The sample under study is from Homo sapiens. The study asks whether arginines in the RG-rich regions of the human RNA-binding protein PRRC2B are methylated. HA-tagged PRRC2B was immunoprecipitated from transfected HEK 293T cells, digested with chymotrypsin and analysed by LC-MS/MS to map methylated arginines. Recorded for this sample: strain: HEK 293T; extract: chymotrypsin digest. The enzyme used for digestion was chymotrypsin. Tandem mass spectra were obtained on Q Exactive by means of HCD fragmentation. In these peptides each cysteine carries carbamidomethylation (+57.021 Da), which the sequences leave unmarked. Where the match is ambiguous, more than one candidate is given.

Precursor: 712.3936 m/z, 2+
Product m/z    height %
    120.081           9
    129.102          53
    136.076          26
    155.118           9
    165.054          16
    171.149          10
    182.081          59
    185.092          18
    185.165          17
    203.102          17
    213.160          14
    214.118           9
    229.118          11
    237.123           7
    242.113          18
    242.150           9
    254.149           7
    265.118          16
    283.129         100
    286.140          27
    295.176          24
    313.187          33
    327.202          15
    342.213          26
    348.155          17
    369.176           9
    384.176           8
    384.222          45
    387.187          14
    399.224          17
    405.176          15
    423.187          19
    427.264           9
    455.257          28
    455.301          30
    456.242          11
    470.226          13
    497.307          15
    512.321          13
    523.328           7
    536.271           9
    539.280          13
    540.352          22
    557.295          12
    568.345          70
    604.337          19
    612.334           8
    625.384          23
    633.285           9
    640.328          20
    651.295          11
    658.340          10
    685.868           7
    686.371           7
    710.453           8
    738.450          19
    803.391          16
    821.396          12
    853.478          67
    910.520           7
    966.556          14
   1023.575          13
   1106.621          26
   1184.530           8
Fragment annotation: 286.14 -> b3, 399.22 -> b4, 539.28 -> b6-18, 557.30 -> b6
Rank 1: IGDISAGLPAGTAAPL
P(correct): 50%
Close rivals: RGRGRGRGGTRTH (confidence 15%)
Neutral mass: 1422.773 Da